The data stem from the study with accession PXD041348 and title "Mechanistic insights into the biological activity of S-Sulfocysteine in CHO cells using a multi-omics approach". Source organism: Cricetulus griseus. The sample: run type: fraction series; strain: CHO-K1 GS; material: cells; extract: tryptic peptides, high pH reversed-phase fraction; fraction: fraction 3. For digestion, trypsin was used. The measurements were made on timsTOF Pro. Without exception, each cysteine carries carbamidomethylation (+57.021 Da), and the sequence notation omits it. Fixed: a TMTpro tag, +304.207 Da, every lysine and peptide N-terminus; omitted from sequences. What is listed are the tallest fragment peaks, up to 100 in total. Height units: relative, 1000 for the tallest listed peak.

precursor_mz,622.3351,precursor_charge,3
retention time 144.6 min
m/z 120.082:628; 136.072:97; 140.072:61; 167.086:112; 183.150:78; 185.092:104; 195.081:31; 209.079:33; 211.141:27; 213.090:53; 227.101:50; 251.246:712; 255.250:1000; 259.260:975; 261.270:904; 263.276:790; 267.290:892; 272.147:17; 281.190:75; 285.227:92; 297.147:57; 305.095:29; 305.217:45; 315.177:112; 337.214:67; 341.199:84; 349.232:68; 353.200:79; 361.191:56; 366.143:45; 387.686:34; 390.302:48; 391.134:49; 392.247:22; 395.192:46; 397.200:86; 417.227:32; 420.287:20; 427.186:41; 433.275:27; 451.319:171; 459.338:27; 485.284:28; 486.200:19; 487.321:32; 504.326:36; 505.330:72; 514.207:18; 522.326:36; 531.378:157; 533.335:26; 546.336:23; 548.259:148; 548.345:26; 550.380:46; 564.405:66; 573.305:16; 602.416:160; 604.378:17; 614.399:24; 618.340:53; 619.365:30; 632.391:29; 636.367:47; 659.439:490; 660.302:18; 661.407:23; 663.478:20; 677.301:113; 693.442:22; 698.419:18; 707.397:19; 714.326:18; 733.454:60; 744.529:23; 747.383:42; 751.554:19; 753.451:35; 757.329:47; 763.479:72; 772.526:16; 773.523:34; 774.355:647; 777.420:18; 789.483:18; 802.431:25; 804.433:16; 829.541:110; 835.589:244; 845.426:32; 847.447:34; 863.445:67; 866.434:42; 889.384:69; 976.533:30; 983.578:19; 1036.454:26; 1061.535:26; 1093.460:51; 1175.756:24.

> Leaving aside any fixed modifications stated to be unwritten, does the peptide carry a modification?
No modifications to list.

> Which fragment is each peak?
y3 +QNR 417.227
y4 +M 548.259
y5 +E 677.301
y6 +P 774.355
y6²⁺ 387.686
y7 +D 889.384
y8 +F 1036.454
y9 +G 1093.460
b2 +IL 531.378
b3 +A 602.416
b4 +G 659.439
b5 +L 772.526
b6 +G 829.541
y6-NH3 757.329
a1 390.302
a5 744.529
PEMQ internal 486.200
F immonium 120.082

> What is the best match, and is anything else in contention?
ILAGLGFDPEMQNR - confident

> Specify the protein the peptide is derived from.
ATP-binding cassette sub-family F member 1 (Abcf1, A0A9J7J6T0), residues 432 to 445; it is shared, with other genes numbering 1.